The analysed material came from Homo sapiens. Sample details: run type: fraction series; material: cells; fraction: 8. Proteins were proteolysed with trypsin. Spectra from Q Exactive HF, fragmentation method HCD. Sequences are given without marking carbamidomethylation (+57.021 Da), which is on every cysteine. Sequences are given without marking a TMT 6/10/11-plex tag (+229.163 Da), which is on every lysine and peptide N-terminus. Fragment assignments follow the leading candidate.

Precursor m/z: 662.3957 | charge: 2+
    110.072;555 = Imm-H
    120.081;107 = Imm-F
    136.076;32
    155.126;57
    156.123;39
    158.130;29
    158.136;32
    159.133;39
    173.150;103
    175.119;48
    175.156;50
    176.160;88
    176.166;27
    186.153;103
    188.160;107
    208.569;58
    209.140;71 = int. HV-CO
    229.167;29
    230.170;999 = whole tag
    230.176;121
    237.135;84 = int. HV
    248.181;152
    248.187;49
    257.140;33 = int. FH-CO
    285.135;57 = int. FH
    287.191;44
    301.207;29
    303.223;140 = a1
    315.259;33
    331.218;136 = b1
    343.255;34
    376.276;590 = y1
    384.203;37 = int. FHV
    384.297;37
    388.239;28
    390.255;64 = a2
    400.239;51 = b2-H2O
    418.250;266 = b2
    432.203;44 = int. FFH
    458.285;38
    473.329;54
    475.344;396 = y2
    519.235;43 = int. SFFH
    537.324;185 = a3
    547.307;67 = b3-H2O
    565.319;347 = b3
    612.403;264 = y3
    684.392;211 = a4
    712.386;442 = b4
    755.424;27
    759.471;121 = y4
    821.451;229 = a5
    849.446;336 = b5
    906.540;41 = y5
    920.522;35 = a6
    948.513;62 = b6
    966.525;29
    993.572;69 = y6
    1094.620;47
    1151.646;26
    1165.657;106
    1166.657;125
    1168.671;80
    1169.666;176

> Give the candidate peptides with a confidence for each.
TSFFHVK
Confidence: 0.99

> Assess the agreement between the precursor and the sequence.
The mass error is +1.2 ppm, as the calculated m/z is 662.3949.

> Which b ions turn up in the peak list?
b1, b2, b3, b4, b5 and b6.